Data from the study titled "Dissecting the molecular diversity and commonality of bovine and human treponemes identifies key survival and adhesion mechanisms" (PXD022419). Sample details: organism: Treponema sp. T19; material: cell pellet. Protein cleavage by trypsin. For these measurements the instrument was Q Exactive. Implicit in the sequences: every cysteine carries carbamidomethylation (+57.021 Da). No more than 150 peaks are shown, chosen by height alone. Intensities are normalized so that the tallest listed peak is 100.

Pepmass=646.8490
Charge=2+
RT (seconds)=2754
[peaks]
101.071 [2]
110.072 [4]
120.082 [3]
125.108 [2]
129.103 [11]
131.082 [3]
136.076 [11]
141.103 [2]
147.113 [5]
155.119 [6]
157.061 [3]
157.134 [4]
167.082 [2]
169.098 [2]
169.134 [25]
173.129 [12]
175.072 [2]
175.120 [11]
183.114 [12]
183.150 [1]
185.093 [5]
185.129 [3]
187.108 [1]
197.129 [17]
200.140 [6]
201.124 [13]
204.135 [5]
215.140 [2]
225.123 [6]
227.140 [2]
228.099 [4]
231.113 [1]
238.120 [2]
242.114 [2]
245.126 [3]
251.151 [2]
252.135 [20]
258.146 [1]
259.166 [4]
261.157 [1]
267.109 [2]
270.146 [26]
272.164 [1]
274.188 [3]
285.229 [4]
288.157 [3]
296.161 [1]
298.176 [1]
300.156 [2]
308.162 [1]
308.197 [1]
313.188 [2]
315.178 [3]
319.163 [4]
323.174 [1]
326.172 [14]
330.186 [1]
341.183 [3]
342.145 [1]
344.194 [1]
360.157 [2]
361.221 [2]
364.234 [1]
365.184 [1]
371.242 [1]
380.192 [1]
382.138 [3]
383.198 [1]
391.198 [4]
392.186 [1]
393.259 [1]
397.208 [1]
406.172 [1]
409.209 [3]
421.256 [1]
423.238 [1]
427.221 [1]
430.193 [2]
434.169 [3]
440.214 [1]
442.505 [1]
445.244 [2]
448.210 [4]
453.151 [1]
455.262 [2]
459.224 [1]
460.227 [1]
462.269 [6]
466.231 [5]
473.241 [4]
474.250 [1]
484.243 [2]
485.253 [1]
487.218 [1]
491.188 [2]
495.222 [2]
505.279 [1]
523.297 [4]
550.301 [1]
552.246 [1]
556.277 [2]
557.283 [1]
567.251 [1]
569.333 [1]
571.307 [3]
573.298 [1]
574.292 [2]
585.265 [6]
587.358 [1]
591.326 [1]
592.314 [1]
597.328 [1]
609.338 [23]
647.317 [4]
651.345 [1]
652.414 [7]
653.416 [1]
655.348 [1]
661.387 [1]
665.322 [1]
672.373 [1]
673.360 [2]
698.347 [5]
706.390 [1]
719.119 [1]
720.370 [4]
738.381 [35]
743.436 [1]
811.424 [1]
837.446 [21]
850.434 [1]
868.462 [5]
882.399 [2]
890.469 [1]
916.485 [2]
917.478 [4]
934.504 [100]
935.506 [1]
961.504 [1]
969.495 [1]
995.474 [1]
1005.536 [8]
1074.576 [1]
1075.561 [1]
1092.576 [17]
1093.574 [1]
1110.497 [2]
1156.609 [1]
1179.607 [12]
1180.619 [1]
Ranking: {"LSSAPVEFTVSR": "99%"}
Elemental formula: C57H93N15O19 | Theoretical neutral mass: 1291.6772 Da | Explained intensity: 62% | Backbone bonds with an ion: 10 of 11 | Protein: Flagellar Assembly Protein A N-terminal region domain-containing protein (HMPREF9195_01537, A0AA87NLS8) | Residues: 347-358
Peak identities: 120.082 (Imm-F); 141.103 (internal AP-28); 157.061 (internal SS-18); 169.098 (internal AP); 169.134 (internal PV-28); 173.129 (a2); 175.072 (internal SS); 175.120 (y1); 183.114 (b2-18); 187.108 (internal VS); 197.129 (internal PV); 201.124 (b2); 245.126 (y2-17); 270.146 (b3-18); 288.157 (b3); 308.162 (internal PVE-18); 326.172 (internal PVE); 341.183 (b4-18); 344.194 (y3-17); 361.221 (y3); 397.208 (internal APVE); 445.244 (y4-17); 462.269 (y4); 473.241 (internal PVEF); 574.292 (internal PVEFT); 591.326 (y5-18); 592.314 (y5-17); 609.338 (y5); 673.360 (internal PVEFTV); 720.370 (y6-18); 738.381 (y6); 837.446 (y7); 916.485 (y8-18); 917.478 (y8-17); 934.504 (y8); 935.506 (y8 13C); 1005.536 (y9); 1092.576 (y10); 1093.574 (y10 13C); 1179.607 (y11); 1180.619 (y11 13C)